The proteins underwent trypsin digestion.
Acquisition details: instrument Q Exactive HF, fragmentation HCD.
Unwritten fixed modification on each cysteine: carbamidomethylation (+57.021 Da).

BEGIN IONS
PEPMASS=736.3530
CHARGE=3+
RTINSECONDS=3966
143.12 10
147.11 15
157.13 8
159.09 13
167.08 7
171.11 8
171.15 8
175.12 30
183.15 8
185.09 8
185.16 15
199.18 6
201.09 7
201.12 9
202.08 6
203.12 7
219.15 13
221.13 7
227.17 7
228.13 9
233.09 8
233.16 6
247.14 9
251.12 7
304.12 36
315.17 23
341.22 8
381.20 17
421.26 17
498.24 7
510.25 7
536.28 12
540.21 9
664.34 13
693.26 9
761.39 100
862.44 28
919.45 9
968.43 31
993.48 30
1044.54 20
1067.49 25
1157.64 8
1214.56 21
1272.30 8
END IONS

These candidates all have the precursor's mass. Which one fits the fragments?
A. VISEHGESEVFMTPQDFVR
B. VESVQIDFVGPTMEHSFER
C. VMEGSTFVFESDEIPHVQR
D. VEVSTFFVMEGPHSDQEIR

A, i.e. VISEHGESEVFMTPQDFVR. Matched b and y fragment ions: 11 for A, 1 for B, 2 for C and 1 for D.

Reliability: 0.99
What each peak is:
y6 761.39
b9 968.43
y1 175.12
y8 993.48
y7 862.44
b10 1067.49
b11 1214.56
y6 2+ 381.20
y3 421.26
a2 185.16
internal VF-CO 219.15
y5 664.34
y4 536.28
internal IS 201.12
internal VF 247.14
internal MT 233.09